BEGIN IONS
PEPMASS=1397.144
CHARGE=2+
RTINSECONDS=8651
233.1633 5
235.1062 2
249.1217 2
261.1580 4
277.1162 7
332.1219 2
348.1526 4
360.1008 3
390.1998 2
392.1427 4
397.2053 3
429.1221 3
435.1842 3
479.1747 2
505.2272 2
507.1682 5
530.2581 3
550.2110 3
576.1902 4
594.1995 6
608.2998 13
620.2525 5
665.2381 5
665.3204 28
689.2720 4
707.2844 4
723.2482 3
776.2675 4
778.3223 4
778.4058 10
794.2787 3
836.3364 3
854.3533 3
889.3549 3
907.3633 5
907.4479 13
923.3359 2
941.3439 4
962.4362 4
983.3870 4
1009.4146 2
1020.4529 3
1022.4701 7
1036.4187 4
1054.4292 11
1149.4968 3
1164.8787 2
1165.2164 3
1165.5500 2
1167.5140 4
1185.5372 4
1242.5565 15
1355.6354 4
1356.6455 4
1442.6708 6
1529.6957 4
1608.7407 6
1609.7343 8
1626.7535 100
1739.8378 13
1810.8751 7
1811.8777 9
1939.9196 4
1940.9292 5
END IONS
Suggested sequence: LFEDDSFEALPSSLGYDELGPNSYK
Probability: 0.99
Share of listed intensity explained: 84%
Precursor neutral mass: 2792.273 Da
Order not shown by the fragments: L1-F2, P21-N22, S23-K25
Matched peaks:
| m/z | ion |
|---|---|
| 1626.7535 | y15 |
| 665.3204 | y6 |
| 1242.5565 | y11 |
| 1739.8378 | y16 |
| 907.4479 | y8 |
| 608.2998 | y5 |
| 1054.4292 | b9 |
| 778.4058 | y7 |
| 1811.8777 | y17 13C |
| 1609.7343 | y15-17 |
| 1810.8751 | y17 |
| 277.1162 | internal FE |
| 1022.4701 | y9 |
| 1608.7407 | b15 |
| 1442.6708 | y13 |
| 507.1682 | internal FEDD |
| 1940.9292 | y18 13C |
| 233.1633 | a2 |
| 620.2525 | b5 |
| 1356.6455 | y12 13C |
| 1529.6957 | y14 |
| 1355.6354 | y12 |
| 392.1427 | internal FED |
| 1036.4187 | b9-18 |
| 689.2720 | b6-18 |
| 261.1580 | b2 |
| 1185.5372 | y10 |
| 1939.9196 | y18 |
| 1167.5140 | b10 |
| 707.2844 | b6 |
| 983.3870 | b8 |
| 348.1526 | internal FEA |
| 435.1842 | internal SFEA |
| 1149.4968 | b10-18 |
| 397.2053 | y3 |
| 836.3364 | b7-18 |
| 360.1008 | internal EDD |
| 854.3533 | b7 |
| 479.1747 | internal DSFE |
| 505.2272 | b4 |
| 390.1998 | b3 |
| 235.1062 | internal SF |
| 249.1217 | internal FE-28 |

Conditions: Organism of origin: Sparus aurata. Conditions of this sample: material: skin mucus; treatment: hypoxia. The proteins were cleaved with trypsin. Instrument = Q Exactive.